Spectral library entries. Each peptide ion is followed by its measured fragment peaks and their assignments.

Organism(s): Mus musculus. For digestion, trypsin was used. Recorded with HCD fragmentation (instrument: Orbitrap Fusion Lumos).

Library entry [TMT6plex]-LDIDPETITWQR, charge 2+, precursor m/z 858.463
120.081	5	?
136.076	3	?
159.092	4	imm W
175.119	9	y1+
178.203	31	?
183.149	4	?
211.144	3	?
230.170	23	tag ion
286.151	4	y2-NH3+
310.140	3	PET-H2O internal
315.259	5	a1+
328.150	4	PET internal
343.254	6	b1+
376.275	13	?
439.219	3	?
458.281	24	b2+
490.318	4	?
501.246	4	?
571.365	6	b3+
627.357	7	?
686.391	50	b4+
804.434	7	y6+
814.485	3	?
870.440	5	?
904.429	15	?
912.485	7	b6+
969.510	5	?
986.503	6	?
995.519	6	b7-H2O+
1012.520	4	y8-H2O+
1013.526	6	b7+
1030.529	100	y8+
1084.535	3	?
1209.651	4	b9-H2O+
1258.637	8	y10+
1373.664	5	y11+
1557.783	4	?
1558.782	5	?
1560.798	4	?
1561.789	7	?
Est. probability: 99%

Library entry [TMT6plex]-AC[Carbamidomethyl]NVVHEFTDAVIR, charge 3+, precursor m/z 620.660
120.081	7	imm F
136.076	6	?
166.061	6	?
175.119	28	y1+
178.197	7	?
178.204	68	?
230.170	16	tag ion
239.114	7	HE-CO internal
265.633	6	?
267.109	12	HE internal
271.176	10	y2-NH3+
288.204	6	y2+
301.207	11	b1+
315.168	9	?
318.234	7	?
323.681	8	?
337.677	6	?
376.276	15	?
455.743	16	b6++
458.309	51	y4+
461.238	24	b2+
520.263	11	b7++
544.281	10	y9++
547.287	20	a3+
573.334	9	y5+
575.281	100	b3+
630.250	6	?
646.354	43	a4+
674.349	95	b4+
674.383	11	y6+
693.321	6	b10-NH3++
701.837	13	b10++
745.424	11	a5+
773.417	75	b5+
800.360	6	?
821.452	58	y7+
932.484	13	y8-H2O+
950.494	63	y8+
1087.553	45	y9+
1186.621	9	y10+
Est. probability: 99%

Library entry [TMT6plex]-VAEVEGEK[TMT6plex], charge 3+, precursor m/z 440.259
120.081	3	?
141.066	4	?
159.077	4	EG-CO internal
169.061	3	EG-H2O internal
173.150	2	?
178.202	8	?
183.113	2	?
187.071	3	EG internal
209.104	2	?
221.103	2	?
230.170	27	tag ion
231.113	2	?
244.158	5	y2-H2O++
249.098	2	?
249.124	4	?
301.244	8	a1+
306.120	2	?
313.244	2	?
329.239	17	b1+
372.281	3	a2+
376.276	50	y1+
400.276	30	b2+
473.293	2	?
487.308	7	y2-H2O+
490.319	5	?
491.303	3	?
501.324	20	a3+
505.319	9	y2+
529.319	100	b3+
544.330	2	y3-H2O+
562.340	37	y3+
582.381	4	?
600.392	7	a4+
603.403	3	?
610.376	2	b4-H2O+
628.387	19	b4+
673.372	8	y4-H2O+
691.383	8	y4+
757.430	3	b5+
814.451	2	b6+
Est. probability: 99%